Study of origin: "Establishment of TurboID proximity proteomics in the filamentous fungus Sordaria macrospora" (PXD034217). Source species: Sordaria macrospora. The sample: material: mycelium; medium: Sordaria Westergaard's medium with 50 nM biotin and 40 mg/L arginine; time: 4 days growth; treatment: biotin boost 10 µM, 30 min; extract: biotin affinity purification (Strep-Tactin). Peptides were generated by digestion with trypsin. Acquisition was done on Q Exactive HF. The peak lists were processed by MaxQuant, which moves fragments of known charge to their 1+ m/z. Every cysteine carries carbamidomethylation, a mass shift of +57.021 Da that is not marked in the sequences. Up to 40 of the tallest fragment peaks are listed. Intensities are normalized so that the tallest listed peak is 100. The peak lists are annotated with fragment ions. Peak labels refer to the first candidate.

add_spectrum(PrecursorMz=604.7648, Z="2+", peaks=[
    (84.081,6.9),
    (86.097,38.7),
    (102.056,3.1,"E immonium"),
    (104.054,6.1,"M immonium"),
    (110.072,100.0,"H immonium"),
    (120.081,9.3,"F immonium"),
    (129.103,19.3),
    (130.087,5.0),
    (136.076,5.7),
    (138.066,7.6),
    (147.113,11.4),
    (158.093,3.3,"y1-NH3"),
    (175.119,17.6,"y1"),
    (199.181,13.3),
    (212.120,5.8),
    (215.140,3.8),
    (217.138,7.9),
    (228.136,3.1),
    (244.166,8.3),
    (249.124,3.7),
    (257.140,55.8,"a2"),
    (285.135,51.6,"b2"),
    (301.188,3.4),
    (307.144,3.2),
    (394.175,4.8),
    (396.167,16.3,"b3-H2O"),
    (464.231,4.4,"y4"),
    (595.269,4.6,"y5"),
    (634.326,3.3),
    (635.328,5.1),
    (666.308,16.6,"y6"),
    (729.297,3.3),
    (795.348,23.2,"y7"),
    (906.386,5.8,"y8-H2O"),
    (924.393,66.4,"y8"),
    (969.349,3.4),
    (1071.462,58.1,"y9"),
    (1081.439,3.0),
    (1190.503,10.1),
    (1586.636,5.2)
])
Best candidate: HFEEAMSMAR
Certainty: 99%
Elemental formula: C50H77N15O16S2 | Calculated monoisotopic mass: 1207.5114 Da | Backbone bonds with an ion: 7 of 9 | From protein: CDC48 protein (SMACR_00109, A0A8S8ZNS3) | Protein positions: 758-767 | Organism: Sordaria macrospora | Residues whose order the peaks leave open: S7-A9